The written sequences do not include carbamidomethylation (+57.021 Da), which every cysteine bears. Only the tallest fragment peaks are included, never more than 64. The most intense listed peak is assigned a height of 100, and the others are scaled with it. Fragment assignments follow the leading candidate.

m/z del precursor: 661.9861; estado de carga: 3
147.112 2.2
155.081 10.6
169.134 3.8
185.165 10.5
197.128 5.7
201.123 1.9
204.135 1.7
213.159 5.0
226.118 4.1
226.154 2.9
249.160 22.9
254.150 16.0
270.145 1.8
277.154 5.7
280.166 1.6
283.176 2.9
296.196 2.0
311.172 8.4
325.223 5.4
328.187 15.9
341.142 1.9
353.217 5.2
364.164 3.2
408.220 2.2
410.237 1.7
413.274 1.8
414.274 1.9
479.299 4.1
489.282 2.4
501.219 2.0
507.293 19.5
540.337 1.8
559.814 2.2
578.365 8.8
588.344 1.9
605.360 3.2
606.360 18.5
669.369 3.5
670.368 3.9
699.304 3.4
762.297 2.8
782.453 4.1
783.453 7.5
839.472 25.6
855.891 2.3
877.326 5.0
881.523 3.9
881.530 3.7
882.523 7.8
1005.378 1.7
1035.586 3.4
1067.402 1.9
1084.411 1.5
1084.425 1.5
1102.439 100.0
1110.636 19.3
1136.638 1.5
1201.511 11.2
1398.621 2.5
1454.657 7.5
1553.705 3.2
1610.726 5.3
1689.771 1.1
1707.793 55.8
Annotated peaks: y1 at 147.112 | internal PG at 155.081 | internal PV-CO at 169.134 | internal PV at 197.128 | y2 at 204.135 | internal PQ at 226.118 | a2 at 249.160 | internal PGV at 254.150 | b2 at 277.154 | internal PVV at 296.196 | internal PGVG at 311.172 | internal PQD at 341.142 | internal VGPV at 353.217 | y3 at 364.164 | internal PGVGP at 408.220 | y4 at 501.219 | internal PGVGPV at 507.293 | y6 at 762.297 | b8 at 783.453 | y7 at 877.326 | b9 at 882.523 | y8 at 1005.378 | y9-H2O at 1084.425 | y9 at 1102.439 | y10 at 1201.511 | y13 at 1454.657 | y14 at 1553.705 | y15 at 1610.726 | y16-H2O at 1689.771 | y16 at 1707.793
Possible peptides: {"YLPGVGPVVPQDCTHCGK": "99%"}
Calculated mass: 1982.9343 Da
Precursor mass error: +1.1 ppm
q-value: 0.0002
Neutral mass: 1982.936 Da
Stretches of unproven order: Y1-L2, G6-V8, C13-T14

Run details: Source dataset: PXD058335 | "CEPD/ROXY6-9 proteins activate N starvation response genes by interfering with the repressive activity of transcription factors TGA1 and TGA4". Organism of origin: Arabidopsis thaliana. Sample details: strain: Col-0; material: root; treatment: biotin 150 µM, 1 h; extract: streptavidin pull-down of biotinylated proteins. Peptides were generated by digestion with trypsin. What were the spectra measured on? Q Exactive HF. Fragment m/z values are singly charged equivalents where a charge could be assigned, and as recorded otherwise.